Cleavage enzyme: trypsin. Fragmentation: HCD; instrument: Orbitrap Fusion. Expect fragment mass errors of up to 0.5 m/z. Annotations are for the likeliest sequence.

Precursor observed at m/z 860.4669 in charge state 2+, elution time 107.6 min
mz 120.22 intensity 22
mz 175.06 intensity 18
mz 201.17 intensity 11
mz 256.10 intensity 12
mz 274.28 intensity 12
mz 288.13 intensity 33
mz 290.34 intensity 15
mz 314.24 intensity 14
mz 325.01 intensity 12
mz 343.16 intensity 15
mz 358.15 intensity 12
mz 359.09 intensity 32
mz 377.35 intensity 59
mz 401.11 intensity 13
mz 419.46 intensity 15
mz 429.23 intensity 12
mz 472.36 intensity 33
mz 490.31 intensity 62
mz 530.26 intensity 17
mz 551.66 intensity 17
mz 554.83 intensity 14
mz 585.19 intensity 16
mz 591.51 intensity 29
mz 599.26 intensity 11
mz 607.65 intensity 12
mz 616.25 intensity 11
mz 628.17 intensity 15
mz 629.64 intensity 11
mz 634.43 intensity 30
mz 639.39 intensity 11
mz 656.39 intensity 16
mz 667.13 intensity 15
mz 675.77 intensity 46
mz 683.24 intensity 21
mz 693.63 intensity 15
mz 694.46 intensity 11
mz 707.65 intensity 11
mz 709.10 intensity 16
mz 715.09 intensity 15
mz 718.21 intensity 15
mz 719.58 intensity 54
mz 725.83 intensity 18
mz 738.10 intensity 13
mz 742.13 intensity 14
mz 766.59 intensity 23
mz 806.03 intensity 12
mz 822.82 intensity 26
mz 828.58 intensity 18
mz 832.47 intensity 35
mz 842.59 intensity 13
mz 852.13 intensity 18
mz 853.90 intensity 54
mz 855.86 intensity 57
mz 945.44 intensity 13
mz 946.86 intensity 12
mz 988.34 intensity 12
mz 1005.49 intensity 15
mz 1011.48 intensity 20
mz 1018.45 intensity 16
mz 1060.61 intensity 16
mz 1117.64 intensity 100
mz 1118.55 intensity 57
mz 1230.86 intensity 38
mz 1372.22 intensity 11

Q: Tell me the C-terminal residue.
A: Arginine, i.e. R.

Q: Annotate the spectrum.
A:
175.06 → y1 +R
290.34 → y2 +D
377.35 → y3 +S
591.51 → y5 +TI
719.58 → y6 +Q
832.47 → y7 +I
945.44 → y8 +L
1060.61 → y9 +D
1117.64 → y10 +G
1230.86 → y11 +L
616.25 → y11²⁺
256.10 → b3 +AAI
343.16 → b4 +S
472.36 → b5-H2O
490.31 → y4 or b5
120.22 → F immonium
1118.55 → y10+i

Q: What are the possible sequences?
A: {"AAISFLGDLIQTISDR": "99%"}

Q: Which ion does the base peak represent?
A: m/z 1117.64, ion y10, the last 10 residues (GDLIQTISDR), charge 1+.

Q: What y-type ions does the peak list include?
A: y1, y2, y3, y5, y6, y7, y8, y9, y10 and y11.